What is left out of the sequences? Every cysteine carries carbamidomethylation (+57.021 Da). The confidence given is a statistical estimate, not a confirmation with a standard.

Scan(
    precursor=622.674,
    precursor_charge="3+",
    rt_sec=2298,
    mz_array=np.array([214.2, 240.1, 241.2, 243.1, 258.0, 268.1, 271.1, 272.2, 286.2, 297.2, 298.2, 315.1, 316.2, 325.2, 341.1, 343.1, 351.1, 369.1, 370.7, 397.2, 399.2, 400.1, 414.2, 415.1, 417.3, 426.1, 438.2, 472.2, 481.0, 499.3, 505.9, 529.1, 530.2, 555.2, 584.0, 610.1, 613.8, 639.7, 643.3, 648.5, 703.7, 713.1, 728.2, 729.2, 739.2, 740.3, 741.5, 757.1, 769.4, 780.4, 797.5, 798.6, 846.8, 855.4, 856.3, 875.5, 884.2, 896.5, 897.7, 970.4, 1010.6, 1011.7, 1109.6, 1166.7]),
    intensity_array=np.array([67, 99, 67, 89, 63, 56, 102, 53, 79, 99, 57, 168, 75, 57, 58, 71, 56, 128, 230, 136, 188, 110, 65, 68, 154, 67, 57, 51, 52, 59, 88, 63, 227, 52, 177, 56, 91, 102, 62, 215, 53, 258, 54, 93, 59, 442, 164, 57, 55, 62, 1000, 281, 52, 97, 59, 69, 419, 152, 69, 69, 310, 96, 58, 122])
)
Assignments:
- y3 +NKR, 417.3
- y4 +I, 530.2
- y5 +I, 643.3
- y7 +GP, 797.5
- y8 +V, 896.5
- y9 +N, 1010.6
- y9^2, 505.9
- y11 +GV, 1166.7
- y11^2, 584.0
- y12^2 +E, 648.5
- y13^2 +E, 713.1
- y14^2 +L, 769.4
- y16^2 +N(deam)G, 855.4
- y17^2 +G, 884.2
- b3 +VGN(deam), 272.2
- b10, 970.4
- a5, 414.2
- y6^2 or y10^3, 370.7
- y3-H2O or y7^2, 399.2
- y6 or b8-NH3, 740.3
- y7+i, 798.6
- y8+i, 897.7
- y9+i, 1011.7
Plausible peptides:
- VGN(deam)GLEEGVNVGPIINKR, probability 80%
Observed mass: 1865.000 Da

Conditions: Source species: Bacillus subtilis subsp. subtilis NCIB 3610 = ATCC 6051 = DSM 10. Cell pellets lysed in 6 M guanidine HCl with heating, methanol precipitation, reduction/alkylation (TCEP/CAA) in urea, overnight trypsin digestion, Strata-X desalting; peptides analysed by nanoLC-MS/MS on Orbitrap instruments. Protease used: trypsin. The spectra were recorded with HCD fragmentation. Fragments were measured at unit resolution, so match them within 0.5 m/z.